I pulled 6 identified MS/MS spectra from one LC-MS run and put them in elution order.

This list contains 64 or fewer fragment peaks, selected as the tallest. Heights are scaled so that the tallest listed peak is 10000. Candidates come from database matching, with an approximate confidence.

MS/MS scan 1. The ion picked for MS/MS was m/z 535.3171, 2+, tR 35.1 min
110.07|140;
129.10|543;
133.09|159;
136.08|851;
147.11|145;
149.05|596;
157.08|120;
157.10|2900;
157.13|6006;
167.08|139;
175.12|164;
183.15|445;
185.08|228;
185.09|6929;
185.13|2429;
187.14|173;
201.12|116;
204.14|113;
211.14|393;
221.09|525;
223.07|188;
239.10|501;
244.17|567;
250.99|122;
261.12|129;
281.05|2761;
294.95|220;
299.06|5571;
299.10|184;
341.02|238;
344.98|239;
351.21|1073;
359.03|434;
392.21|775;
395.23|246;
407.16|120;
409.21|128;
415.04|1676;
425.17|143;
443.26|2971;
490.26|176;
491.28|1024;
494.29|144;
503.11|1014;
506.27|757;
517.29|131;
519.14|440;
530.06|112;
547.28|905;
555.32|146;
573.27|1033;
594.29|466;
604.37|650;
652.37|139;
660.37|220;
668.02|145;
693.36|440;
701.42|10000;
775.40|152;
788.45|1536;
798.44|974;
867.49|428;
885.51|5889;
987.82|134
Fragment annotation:
- 147.11: y(1)+ +K
- 204.14: y(2)+ +G
- 392.21: y(4)+ +TS
- 491.28: y(5)+ +V
- 604.37: y(6)+ +L
- 701.42: y(7)+ +P
- 351.21: y(7)++
- 788.45: y(8)+ +S
- 885.51: y(9)+ +P
- 443.26: y(9)++
- 185.13: b(2)+ +AL
- 129.10: y(1)-H2O+
- 867.49: y(9)-H2O+
- 157.13: a(2)+
- 157.10: int. PS-CO
- 167.08: int. PS-H2O
- 183.15: int. LP-CO
- 185.09: int. PS
- 201.12: int. VT
- 211.14: int. LP
- 395.23: int. LPSP
- 494.29: int. PSPLV
- 555.32: int. PLVTSG
Proposed peptides:
* ALPSPLVTSGK (prob. 0.99)
Formula: C48H84N12O15
Calculated mass: 1068.6179 Da
From protein: Leukocyte immunoglobulin-like receptor subfamily B member 4 (LILRB4, Q8NHJ6)
Measured neutral mass: 1068.620 Da

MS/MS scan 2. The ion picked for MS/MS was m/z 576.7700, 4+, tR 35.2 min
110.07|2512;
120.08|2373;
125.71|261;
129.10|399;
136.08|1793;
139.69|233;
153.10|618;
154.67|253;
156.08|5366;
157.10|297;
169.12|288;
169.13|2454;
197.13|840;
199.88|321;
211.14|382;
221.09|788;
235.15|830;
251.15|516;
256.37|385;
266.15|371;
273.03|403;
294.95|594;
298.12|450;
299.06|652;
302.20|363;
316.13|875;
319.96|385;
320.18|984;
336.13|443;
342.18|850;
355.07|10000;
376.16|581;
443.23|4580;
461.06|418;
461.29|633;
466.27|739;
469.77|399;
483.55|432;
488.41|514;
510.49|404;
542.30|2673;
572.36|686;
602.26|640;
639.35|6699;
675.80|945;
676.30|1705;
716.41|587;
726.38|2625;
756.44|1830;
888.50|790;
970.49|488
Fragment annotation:
- 156.08: y(1)+ +H
- 342.18: y(3)+ +SV
- 443.23: y(4)+ +T
- 542.30: y(5)+ +V
- 639.35: y(6)+ +P
- 320.18: y(6)++
- 726.38: y(7)+ +S
- 602.26: b(11)++
- 675.80: b(12)++ +F
- 336.13: b(3)-H2O+
- 169.13: int. PV-CO
- 197.13: int. PV
- 298.12: int. PMS-H2O
- 316.13: int. PMS
- 110.07: imm(H)
- 120.08: imm(F)
Proposed peptides:
* SEHGAQQHQAEFPMSPVTSVH (prob. 0.90)
Formula: C98H146N30O33S
Calculated mass: 2303.0389 Da
From protein: Leukocyte immunoglobulin-like receptor subfamily B member 4 (LILRB4, Q8NHJ6)
Measured neutral mass: 2303.051 Da

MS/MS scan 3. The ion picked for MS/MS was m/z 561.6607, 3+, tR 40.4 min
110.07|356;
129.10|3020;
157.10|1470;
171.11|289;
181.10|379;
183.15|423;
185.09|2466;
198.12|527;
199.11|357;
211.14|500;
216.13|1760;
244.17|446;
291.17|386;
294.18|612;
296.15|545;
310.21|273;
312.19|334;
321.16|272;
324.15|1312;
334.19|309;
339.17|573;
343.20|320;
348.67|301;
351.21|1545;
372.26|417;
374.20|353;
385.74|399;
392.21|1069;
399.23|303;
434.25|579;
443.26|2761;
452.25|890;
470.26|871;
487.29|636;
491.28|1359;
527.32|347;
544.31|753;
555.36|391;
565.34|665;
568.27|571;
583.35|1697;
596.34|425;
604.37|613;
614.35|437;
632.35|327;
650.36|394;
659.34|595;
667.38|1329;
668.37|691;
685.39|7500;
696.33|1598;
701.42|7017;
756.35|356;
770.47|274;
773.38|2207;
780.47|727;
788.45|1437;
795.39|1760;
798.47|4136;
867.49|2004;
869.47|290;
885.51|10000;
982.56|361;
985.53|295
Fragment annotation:
- 291.17: y(3)+ +SGK
- 392.21: y(4)+ +T
- 491.28: y(5)+ +V
- 604.37: y(6)+ +L
- 701.42: y(7)+ +P
- 351.21: y(7)++
- 788.45: y(8)+ +S
- 885.51: y(9)+ +P
- 443.26: y(9)++
- 216.13: b(2)+ +SK
- 157.10: b(3)++ +P
- 527.32: b(5)+ +TL
- 614.35: b(6)+ +S
- 685.39: b(7)+ +A
- 343.20: b(7)++
- 798.47: b(8)+ +L
- 982.56: b(10)+ +PS
- 129.10: y(1)-H2O+
- 374.20: y(4)-H2O+
- 867.49: y(9)-H2O+
- 198.12: b(2)-H2O+
- 199.11: b(2)-NH3+
- 596.34: b(6)-H2O+
- 667.38: b(7)-H2O+
- 334.19: b(7)-H2O++
- 780.47: b(8)-H2O+
- 183.15: int. LP-CO
- 185.09: int. PS
- 211.14: int. LP
- 294.18: int. PTL-H2O
- 310.21: int. PLV
- 312.19: int. PTL
- 399.23: int. PTLS
- 470.26: int. PTLSA
- 583.35: int. PTLSAL
Proposed peptides:
* SKPTLSALPSPLVTSGK (prob. 0.99)
Formula: C75H131N19O24
Calculated mass: 1681.9614 Da
From protein: Leukocyte immunoglobulin-like receptor subfamily B member 4 (LILRB4, Q8NHJ6)
Measured neutral mass: 1681.960 Da

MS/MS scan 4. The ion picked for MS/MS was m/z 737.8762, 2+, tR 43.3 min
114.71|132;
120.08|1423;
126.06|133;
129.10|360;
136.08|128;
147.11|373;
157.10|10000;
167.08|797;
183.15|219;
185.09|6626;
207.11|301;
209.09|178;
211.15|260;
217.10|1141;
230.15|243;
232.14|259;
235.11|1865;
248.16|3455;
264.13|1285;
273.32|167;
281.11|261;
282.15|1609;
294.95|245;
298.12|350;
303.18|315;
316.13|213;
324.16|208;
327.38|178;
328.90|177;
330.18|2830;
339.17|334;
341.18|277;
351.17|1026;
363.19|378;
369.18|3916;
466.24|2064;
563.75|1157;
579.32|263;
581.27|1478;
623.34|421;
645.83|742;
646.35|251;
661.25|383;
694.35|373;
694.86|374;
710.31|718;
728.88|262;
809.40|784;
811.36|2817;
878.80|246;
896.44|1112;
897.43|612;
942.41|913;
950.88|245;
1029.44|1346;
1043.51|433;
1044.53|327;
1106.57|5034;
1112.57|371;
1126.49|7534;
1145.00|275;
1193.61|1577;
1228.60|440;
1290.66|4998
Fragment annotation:
- 147.11: y(1)+ +K
- 248.16: y(2)+ +T
- 363.19: y(3)+ +D
- 623.34: y(5)+ +FL
- 809.40: y(7)+ +GE
- 896.44: y(8)+ +S
- 1106.57: y(10)+ +PL
- 1193.61: y(11)+ +S
- 1290.66: y(12)+ +P
- 645.83: y(12)++
- 694.35: y(13)++ +P
- 185.09: b(2)+ +SP
- 282.15: b(3)+ +P
- 369.18: b(4)+ +S
- 579.32: b(6)+ +PL
- 1112.57: b(11)+
- 129.10: y(1)-H2O+
- 230.15: y(2)-H2O+
- 167.08: b(2)-H2O+
- 264.13: b(3)-H2O+
- 351.17: b(4)-H2O+
- 157.10: a(2)+
- 341.18: a(4)+
- 728.88: prec-H2O++
- 183.15: int. PL-CO
- 211.15: int. PL
- 120.08: imm(F)
Proposed peptides:
* SPPSPLSGEFLDTK (prob. 0.99)
Formula: C66H103N15O23
Calculated mass: 1473.7351 Da
Measured neutral mass: 1473.738 Da

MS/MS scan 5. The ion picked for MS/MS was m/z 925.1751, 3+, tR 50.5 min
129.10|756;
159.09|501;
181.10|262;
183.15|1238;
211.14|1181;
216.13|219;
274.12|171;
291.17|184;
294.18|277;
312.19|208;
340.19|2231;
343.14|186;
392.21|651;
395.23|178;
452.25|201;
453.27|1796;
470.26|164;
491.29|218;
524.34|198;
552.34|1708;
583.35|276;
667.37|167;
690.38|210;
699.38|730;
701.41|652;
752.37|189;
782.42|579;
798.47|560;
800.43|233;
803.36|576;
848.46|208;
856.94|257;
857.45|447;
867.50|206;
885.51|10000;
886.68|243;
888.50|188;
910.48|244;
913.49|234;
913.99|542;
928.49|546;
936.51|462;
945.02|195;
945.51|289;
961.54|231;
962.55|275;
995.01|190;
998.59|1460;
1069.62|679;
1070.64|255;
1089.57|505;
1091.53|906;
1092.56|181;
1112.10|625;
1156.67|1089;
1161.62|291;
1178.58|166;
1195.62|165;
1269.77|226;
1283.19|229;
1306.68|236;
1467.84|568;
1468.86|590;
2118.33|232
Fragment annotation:
- 291.17: y(3)+ +SGK
- 392.21: y(4)+ +T
- 491.29: y(5)+ +V
- 701.41: y(7)+ +PL
- 885.51: y(9)+ +PS
- 998.59: y(10)+ +L
- 1069.62: y(11)+ +A
- 1156.67: y(12)+ +S
- 1269.77: y(13)+ +L
- 1467.84: y(15)+ +PT
- 798.47: y(16)++ +K
- 211.14: b(2)+ +PL
- 340.19: b(3)+ +E
- 453.27: b(4)+ +L
- 552.34: b(5)+ +V
- 699.38: b(6)+ +M[Oxidation]
- 800.43: b(7)+ +T
- 857.45: b(8)+ +G
- 928.49: b(9)+ +A
- 1091.53: b(10)+ +Y
- 1178.58: b(11)+ +S
- 1306.68: b(12)+ +K
- 945.02: b(18)++
- 129.10: y(1)-H2O+
- 867.50: y(9)-H2O+
- 782.42: b(7)-H2O+
- 910.48: b(9)-H2O+
- 936.51: b(18)-NH3++
- 183.15: a(2)+
- 312.19: a(3)+
- 524.34: a(5)+
- 216.13: int. SK
- 395.23: int. LPSP
- 470.26: int. PTLSA
- 583.35: int. PTLSAL
Proposed peptides:
* PLELVM[Oxidation]TGAYSKPTLSALPSPLVTSGK (prob. 0.99)
Formula: C125H209N29O39S
Calculated mass: 2772.4983 Da
From protein: Leukocyte immunoglobulin-like receptor subfamily B member 4 (LILRB4, Q8NHJ6)
Measured neutral mass: 2772.503 Da

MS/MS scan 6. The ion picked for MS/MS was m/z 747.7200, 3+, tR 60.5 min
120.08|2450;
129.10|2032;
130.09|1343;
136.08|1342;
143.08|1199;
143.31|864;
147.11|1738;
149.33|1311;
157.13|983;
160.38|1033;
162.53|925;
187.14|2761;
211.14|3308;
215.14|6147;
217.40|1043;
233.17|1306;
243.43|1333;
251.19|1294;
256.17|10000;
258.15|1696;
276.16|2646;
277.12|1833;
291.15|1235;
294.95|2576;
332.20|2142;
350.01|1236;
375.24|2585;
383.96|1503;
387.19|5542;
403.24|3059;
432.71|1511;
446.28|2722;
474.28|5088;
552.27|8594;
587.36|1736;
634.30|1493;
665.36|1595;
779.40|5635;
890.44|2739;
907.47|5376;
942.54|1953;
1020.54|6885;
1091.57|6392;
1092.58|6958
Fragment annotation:
- 147.11: y(1)+ +K
- 276.16: y(2)+ +E
- 552.27: y(4)+ +FE
- 665.36: y(5)+ +L
- 779.40: y(6)+ +N
- 907.47: y(7)+ +Q
- 1020.54: y(8)+ +L
- 1091.57: y(9)+ +A
- 890.44: b(9)+
- 129.10: y(1)-H2O+
- 130.09: y(1)-NH3+
- 258.15: y(2)-H2O+
- 387.19: y(3)-H2O+
- 143.08: int. AA
- 256.17: int. AAL
- 277.12: int. FE
- 332.20: int. ALF
- 403.24: int. AALF
- 120.08: imm(F)
- 1092.58: y(9)+ iso1
Proposed peptides:
* FDTANAKAALFALQNLFEEK (prob. 0.90)
Formula: C103H157N25O31
Calculated mass: 2240.1477 Da
From protein: Methionine synthase (MTR, Q99707)
Measured neutral mass: 2240.138 Da

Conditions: The analysed material came from Homo sapiens. Method used for fragmentation: HCD.